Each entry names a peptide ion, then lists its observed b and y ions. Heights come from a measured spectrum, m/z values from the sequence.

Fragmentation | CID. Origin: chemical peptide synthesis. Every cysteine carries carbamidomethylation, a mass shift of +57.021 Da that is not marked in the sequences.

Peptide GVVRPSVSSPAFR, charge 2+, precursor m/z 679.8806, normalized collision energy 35
256.166 4 b3
322.187 2 y2
348.214 1 b7++
382.208 1 y7++
393.224 1 y3
412.267 24 b4
435.246 3 b9++
474.251 11 y9++
483.772 3 b10++
490.277 10 y4
509.319 2 b5
519.291 3 b11++
552.301 7 y10++
577.309 8 y5
592.825 2 b12++
596.352 3 b6
601.836 4 y11++
651.370 9 y12++
664.341 22 y6
695.420 4 b7
763.410 5 y7
782.452 7 b8
850.442 5 y8
869.484 22 b9
947.495 100 y9
966.537 1 b10
1037.574 22 b11
1103.596 1 y10
1184.642 18 b12
1202.664 5 y11

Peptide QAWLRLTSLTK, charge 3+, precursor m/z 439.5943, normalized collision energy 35
147.113 2 y1
200.103 4 b2
224.642 2 y4++
248.160 4 y2
275.166 2 y5++
328.187 1 b5++
331.708 1 y6++
361.245 6 y3
384.729 2 b6++
386.182 2 b3
409.758 100 y7++
448.277 36 y4
466.300 49 y8++
499.266 1 b4
549.324 26 y5
559.340 79 y9++
585.835 7 b10++
662.408 8 y6
1069.615 1 b9

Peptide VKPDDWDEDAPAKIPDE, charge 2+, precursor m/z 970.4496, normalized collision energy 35
325.223 1 b3
360.140 40 y3
440.250 3 b4
473.224 14 y4
555.277 13 b5
586.249 1 b10++
600.275 1 y11++
601.319 10 y5
670.294 3 b12++
672.356 2 y6
693.315 4 y12++
734.341 9 b13++
741.357 4 b6
769.409 32 y7
790.883 49 b14++
808.342 2 y14++
839.410 11 b15++
840.446 40 y8
856.868 100 y15++
896.923 98 b16++
920.915 12 y16++
955.473 7 y9
985.426 4 b8
1084.516 15 y10
1100.453 41 b9
1171.490 37 b10
1199.543 5 y11
1268.543 2 b11
1339.580 28 b12
1385.622 24 y12
1467.675 18 b13
1500.649 11 y13
1580.759 47 b14
1615.676 1 y14
1712.729 28 y15
1792.839 1 b16
1840.824 1 y16